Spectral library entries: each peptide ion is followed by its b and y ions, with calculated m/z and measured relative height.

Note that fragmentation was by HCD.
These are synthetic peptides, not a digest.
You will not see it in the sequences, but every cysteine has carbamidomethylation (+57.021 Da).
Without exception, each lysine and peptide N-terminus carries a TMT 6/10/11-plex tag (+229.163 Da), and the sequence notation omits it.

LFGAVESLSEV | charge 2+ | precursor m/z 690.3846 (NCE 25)
1133.640 <0.49> = b9+
1046.608 <0.60> = b8+
933.524 <0.77> = b7+
846.492 <1.00> = b6+
717.450 <0.87> = b5+
663.320 <0.06> = y6+
618.381 <0.36> = b4+
534.277 <0.06> = y5+
447.245 <0.07> = y4+
343.254 <0.06> = b1+
334.161 <0.37> = y3+
247.129 <0.24> = y2+
118.086 <0.05> = y1+

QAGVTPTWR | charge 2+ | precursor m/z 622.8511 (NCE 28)
1070.583 <0.17> = b8+
887.473 <0.68> = y8+
884.504 <0.37> = b7+
816.436 <0.46> = y7+
759.415 <0.11> = y6+
686.403 <1.00> = b5+
660.346 <0.24> = y5+
585.356 <0.42> = b4+
559.299 <0.23> = y4+
486.287 <0.13> = b3+
429.266 <0.38> = b2+
361.198 <0.11> = y2+
358.229 <0.91> = b1+
175.119 <0.80> = y1+

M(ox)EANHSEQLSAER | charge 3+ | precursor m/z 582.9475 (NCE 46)
1170.550 <0.01> = y10+
1056.507 <0.05> = y9+
919.448 <0.65> = y8+
832.416 <0.42> = y7+
828.387 <0.02> = b5+
703.373 <0.43> = y6+
691.328 <0.45> = b4+
586.764 <0.02> = b8++
575.315 <0.42> = y5+
528.757 <0.05> = y9++
522.734 <0.03> = b7++
506.248 <0.23> = b2+
462.231 <0.52> = y4+
458.213 <0.08> = b6++
416.712 <0.01> = y7++
414.697 <0.05> = b5++
377.206 <0.12> = b1+
375.199 <0.17> = y3+
352.190 <0.02> = y6++
304.162 <0.10> = y2+
175.119 <1.00> = y1+

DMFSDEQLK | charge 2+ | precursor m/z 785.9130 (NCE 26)
1226.629 <0.27> = y8+
1195.550 <0.25> = b8+
1095.588 <0.24> = y7+
1082.466 <0.26> = b7+
954.408 <0.26> = b6+
948.520 <0.33> = y6+
861.488 <0.15> = y5+
825.365 <1.00> = b5+
746.461 <0.94> = y4+
710.338 <0.13> = b4+
623.306 <0.34> = b3+
617.418 <0.28> = y3+
489.360 <0.26> = y2+
476.238 <0.36> = b2+
376.276 <0.63> = y1+
345.197 <0.57> = b1+

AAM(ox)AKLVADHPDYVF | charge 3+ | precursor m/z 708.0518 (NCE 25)
847.969 <0.04> = b12++
777.357 <0.07> = y6+
741.929 <1.00> = b10++
673.399 <0.39> = b9++
640.298 <0.36> = y5+
615.886 <0.04> = b8++
580.367 <0.07> = b7++

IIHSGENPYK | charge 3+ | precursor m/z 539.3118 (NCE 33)
1023.531 <0.02> = y7+
980.536 <0.11> = b7+
936.499 <0.05> = y6+
879.477 <0.03> = y5+
866.493 <0.09> = b6+
750.435 <0.14> = y4+
737.451 <0.03> = b5+
680.429 <0.05> = b4+
636.392 <1.00> = y3+
593.397 <0.27> = b3+
512.269 <0.01> = y7++
490.772 <0.77> = b7++
456.338 <0.38> = b2+
433.750 <0.48> = b6++
376.276 <0.47> = y1+
375.721 <0.06> = y4++
369.229 <0.22> = b5++
343.254 <0.11> = b1+
340.718 <0.24> = b4++
318.700 <0.56> = y3++
297.202 <0.31> = b3++

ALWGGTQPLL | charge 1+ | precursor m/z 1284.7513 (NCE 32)
1153.657 <0.16> = b9+
1040.573 <0.04> = b8+
943.520 <1.00> = b7+
871.467 <0.05> = y8+
815.461 <0.47> = b6+
714.414 <0.24> = b5+
657.392 <0.29> = b4+
600.371 <0.44> = b3+
470.297 <0.02> = y4+
414.291 <0.64> = b2+
342.239 <0.16> = y3+
301.207 <0.31> = b1+
245.186 <0.04> = y2+

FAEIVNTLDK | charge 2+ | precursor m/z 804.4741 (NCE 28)
1232.672 <0.60> = b9+
1231.710 <0.20> = y9+
1160.672 <0.13> = y8+
1117.646 <0.06> = b8+
1031.630 <0.21> = y7+
1004.561 <0.10> = b7+
918.546 <0.29> = y6+
903.514 <0.11> = b6+
819.477 <0.38> = y5+
789.471 <0.35> = b5+
705.434 <0.11> = y4+
690.402 <0.44> = b4+
604.387 <0.11> = y3+
577.318 <0.37> = b3+
491.303 <0.20> = y2+
448.276 <0.21> = b2+
377.239 <0.30> = b1+
376.276 <1.00> = y1+

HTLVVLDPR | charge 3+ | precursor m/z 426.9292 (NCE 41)
680.429 <0.06> = b4+
599.351 <0.01> = y5+
581.361 <0.16> = b3+
468.277 <0.28> = b2+
367.229 <0.25> = b1+
291.184 <0.02> = b3++
272.172 <1.00> = y2+
234.642 <0.07> = b2++
184.118 <0.06> = b1++
175.119 <0.33> = y1+

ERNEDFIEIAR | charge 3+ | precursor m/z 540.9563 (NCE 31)
863.462 <0.08> = y7+
748.435 <0.38> = y6+
723.875 <0.15> = b10++
688.356 <0.23> = b9++
631.828 <0.69> = y10++
601.367 <0.15> = y5+
567.293 <0.15> = b7++
510.751 <0.08> = b6++
488.283 <0.23> = y4+
437.217 <1.00> = b5++
379.703 <0.08> = b4++
359.240 <0.15> = y3+
175.119 <0.23> = y1+